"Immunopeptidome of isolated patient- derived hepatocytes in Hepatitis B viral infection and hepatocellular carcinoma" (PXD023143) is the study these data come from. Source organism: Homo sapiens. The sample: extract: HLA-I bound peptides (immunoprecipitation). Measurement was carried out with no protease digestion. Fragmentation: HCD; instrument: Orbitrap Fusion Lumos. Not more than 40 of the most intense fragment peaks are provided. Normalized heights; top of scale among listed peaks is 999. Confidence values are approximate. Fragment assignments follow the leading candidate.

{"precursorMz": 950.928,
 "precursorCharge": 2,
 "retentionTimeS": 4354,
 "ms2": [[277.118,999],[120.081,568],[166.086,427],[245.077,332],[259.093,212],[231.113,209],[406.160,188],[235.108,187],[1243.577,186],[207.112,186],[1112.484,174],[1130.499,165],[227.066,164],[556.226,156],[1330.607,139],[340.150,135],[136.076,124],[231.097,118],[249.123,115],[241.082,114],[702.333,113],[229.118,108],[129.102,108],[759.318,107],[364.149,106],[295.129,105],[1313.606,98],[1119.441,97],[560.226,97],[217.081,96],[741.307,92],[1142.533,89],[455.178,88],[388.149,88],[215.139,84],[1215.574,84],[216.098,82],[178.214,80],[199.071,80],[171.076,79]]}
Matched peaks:
277.118,y2-H2O+
120.081,imm. F
166.086,y1+
245.077,b2+
259.093,internal-EE
406.160,y3-H2O+
235.108,internal-SF
1243.577,b11+
207.112,internal-SF-CO
1112.484,b10-H2O+
1130.499,b10+
227.066,b2-H2O+
556.226,b5-H2O+
1330.607,b12+
340.150,b3-H2O+
231.097,internal-EE-CO
241.082,internal-EE-H2O
229.118,internal-DL
759.318,b7+
364.149,internal-SFE
295.129,y2+
217.081,a2+
741.307,b7-H2O+
1142.533,y9+
455.178,b4-H2O+
216.098,internal-TN
Best candidate: EDLDTNADKQLSFEEF - 0.90
Modifications: none
Elemental formula: C82H121N19O33
Calculated mass: 1899.8374 Da
Bonds covered: 7 of 15
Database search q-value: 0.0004
Order not shown by the fragments: E1-D2, L3-A7, D8-Q10, F13-E14